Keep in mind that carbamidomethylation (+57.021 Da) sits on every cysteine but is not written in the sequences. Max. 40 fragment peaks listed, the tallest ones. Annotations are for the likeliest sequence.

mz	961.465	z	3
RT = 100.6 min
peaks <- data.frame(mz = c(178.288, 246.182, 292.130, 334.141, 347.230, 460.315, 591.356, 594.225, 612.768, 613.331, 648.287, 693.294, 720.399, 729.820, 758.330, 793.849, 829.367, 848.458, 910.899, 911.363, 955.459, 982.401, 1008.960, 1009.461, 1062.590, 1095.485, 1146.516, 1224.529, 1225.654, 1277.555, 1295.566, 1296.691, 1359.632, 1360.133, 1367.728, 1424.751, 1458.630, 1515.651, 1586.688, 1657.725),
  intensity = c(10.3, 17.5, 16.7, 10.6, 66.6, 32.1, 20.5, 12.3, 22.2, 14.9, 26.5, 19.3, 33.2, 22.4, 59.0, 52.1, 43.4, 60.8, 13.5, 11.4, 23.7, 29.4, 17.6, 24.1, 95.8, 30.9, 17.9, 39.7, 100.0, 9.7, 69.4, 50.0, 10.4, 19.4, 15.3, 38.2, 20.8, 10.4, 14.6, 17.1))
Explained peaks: 246.182 = y2 +VK, 347.230 = y3 +T, 460.315 = y4 +L, 591.356 = y5 +M, 720.399 = y6 +E, 848.458 = y7 +Q, 1062.590 = y9 +TL, 1225.654 = y10 +Y, 613.331 = y10++, 1296.691 = y11 +A, 1367.728 = y12 +A, 1424.751 = y13 +G, 334.141 = b3 +FGE, 594.225 = b5 +ME, 693.294 = b6 +V, 911.363 = b7 +W(diox), 982.401 = b8 +A, 1095.485 = b9 +L, 1224.529 = b10 +E, 1295.566 = b11 +A, 1458.630 = b12 +Y, 1515.651 = b13 +G, 1586.688 = b14 +A, 1657.725 = b15 +A, 1359.632 = y24-NH3++, 1277.555 = b11-H2O, 955.459 = precursor-H2O+++, 292.130 = AYG internal, 1360.133 = y24-NH3++ isotope
Possible sequences:
- FGEMEVW(diox)ALEAYGAAYTLQEMLTVK (high)
Mods: dioxidation on W7
Molecular formula: C131H196N28O41S2
Theoretical neutral mass: 2881.3554 Da
Bond coverage: 19 of 24
Protein match: DNA-directed RNA polymerase subunit beta (rpoB, P0A8V4)
Location: 1270-1294
Measured neutral mass: 2881.373 Da
Residues whose order the peaks leave open: F1-E3, M4-E5, T17-L18, V24-K25

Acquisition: The sample is from Escherichia coli. Experimental condition: fraction: peptide SEC fraction 6. Enzymatic digestion was performed using trypsin. Instrument: Orbitrap Fusion Lumos; fragmentation: HCD.